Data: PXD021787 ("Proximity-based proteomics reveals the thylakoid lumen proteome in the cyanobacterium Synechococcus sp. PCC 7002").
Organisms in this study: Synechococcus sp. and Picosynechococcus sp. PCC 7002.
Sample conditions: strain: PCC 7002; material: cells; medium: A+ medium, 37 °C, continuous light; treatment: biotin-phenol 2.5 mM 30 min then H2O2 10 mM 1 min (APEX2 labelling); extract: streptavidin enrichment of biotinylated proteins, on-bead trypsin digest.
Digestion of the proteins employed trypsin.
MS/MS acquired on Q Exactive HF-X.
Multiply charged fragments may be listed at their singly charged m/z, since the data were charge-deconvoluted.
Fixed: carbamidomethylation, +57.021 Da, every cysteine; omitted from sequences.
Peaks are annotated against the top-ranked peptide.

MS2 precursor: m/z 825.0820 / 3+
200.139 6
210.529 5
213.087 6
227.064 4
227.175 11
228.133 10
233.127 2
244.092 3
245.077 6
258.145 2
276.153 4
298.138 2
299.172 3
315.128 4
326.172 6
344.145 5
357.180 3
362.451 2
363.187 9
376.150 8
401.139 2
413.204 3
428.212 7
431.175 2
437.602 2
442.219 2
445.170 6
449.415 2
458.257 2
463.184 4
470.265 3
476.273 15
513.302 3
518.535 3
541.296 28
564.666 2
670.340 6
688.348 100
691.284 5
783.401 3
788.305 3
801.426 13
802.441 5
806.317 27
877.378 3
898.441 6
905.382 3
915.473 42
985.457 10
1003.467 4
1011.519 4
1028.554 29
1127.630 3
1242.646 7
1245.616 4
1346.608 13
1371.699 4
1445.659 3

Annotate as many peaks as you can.
m/z 276.15: y2 +EK
m/z 363.19: y3 +S
m/z 476.27: y4 +L
m/z 688.35: y6 +PD
m/z 915.47: y8 +NI
m/z 1028.55: y9 +L
m/z 1127.63: y10 +V
m/z 1242.65: y11 +D
m/z 1371.70: y12 +E
m/z 227.18: b2 +II
m/z 470.27: b4 +EN
m/z 541.30: b5 +A
m/z 801.43: b7 +PY
m/z 1003.47: b9 +DS
m/z 1346.61: b12 +VED
m/z 1445.66: b13 +V
m/z 258.15: y2-H2O
m/z 458.26: y4-H2O
m/z 670.34: y6-H2O
m/z 1011.52: y9-NH3
m/z 783.40: b7-H2O
m/z 898.44: b8-H2O
m/z 985.46: b9-H2O
m/z 513.30: a5
m/z 200.14: internal LN-CO
m/z 213.09: internal PD
m/z 227.06: internal ED-H2O
m/z 228.13: internal LN
m/z 244.09: internal EN
m/z 245.08: internal ED
m/z 315.13: internal ENA
m/z 326.17: internal IPD
m/z 344.15: internal VED
m/z 376.15: internal PYD
m/z 413.20: internal PDLS
m/z 428.21: internal IENA
m/z 431.18: internal DSVE

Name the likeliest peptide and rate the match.
IIENAPYDSVEDVLNIPDLSEK (very high)

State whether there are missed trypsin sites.
Missed sites: 0.

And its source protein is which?
Photosystem II extrinsic protein U (psbU, P74765, Picosynechococcus sp.), residues 84 to 105.